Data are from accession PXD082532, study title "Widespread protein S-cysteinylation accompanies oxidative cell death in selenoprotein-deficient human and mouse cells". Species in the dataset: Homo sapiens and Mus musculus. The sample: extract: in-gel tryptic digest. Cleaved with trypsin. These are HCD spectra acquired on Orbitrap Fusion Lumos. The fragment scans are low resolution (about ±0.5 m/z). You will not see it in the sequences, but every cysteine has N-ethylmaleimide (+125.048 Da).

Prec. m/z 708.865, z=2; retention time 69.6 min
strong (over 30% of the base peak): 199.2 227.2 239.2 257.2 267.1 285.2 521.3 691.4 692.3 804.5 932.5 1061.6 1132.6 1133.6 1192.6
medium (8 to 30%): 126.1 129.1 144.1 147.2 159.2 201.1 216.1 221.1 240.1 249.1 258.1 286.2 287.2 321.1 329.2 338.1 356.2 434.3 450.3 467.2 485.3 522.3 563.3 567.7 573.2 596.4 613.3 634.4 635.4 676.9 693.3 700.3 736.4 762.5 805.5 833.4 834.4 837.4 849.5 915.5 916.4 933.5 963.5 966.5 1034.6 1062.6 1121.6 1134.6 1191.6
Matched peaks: y1 (147.2), y4 (434.3), y5 (521.3), y6 (634.4), y7 (691.4), y8 (804.5), y9 (932.5), y10 (1061.6), y11 (1132.6), b2 (285.2), b3 (356.2), b4 (485.3), b5 (613.3), y1-H2O (129.1), y9-NH3 (915.5), b2-H2O (267.1), b3-H2O (338.1), b4-H2O (467.2), b9-NH3 (966.5), a1 (144.1), a2 (257.2), y5 13C (522.3), y7 13C (692.3), y8 13C (805.5), y9-NH3 13C (916.4), y9 13C (933.5), y10 13C (1062.6), y11 13C (1133.6)
Proposed peptide: (+42.01)-ELAEQLGLSTGEK
Est. probability: 0.50
Competing matches: anything else, 0.50